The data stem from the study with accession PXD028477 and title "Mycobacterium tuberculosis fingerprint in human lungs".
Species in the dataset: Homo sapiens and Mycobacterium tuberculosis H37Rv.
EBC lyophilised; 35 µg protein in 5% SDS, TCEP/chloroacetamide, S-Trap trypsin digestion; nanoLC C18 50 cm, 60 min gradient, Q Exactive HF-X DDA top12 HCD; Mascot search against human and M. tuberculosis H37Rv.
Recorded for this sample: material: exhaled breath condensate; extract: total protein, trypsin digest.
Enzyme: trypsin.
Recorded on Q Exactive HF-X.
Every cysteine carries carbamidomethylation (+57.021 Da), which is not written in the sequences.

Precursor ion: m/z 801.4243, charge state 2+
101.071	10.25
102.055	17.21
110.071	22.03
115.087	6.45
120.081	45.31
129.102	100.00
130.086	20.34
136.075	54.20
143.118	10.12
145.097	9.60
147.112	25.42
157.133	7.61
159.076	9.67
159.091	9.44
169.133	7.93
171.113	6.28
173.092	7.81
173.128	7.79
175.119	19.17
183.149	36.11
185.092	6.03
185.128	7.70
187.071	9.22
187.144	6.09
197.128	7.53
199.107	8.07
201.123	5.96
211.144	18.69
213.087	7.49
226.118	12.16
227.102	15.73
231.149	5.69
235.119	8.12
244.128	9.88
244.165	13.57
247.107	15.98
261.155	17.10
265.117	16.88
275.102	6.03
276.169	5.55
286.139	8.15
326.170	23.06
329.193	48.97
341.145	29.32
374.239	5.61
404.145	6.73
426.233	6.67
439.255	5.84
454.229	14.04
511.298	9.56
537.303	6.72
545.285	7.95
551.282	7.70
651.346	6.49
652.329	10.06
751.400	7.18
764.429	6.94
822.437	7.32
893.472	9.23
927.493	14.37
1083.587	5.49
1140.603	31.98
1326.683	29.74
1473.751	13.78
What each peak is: imm E = 102.055 | imm F = 120.081 | imm Y = 136.075 | imm W = 159.091 | y1 = 175.119 | b2 = 276.169 | y5 = 651.346 | y6 = 764.429 | y7 = 927.493 | y8 = 1083.587 | y9 = 1140.603 | y10 = 1326.683 | y11 = 1473.751
Best match: KFWGK[Formyl]YLYEIAR
Confidence: 0.90
Theoretical neutral mass: 1600.8402 Da; Mass error: -3.8 ppm; Matched intensity: 27%; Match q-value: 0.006; From protein: Albumin (ALB, P02769); Species: Bos taurus; Precursor neutral mass: 1600.834 Da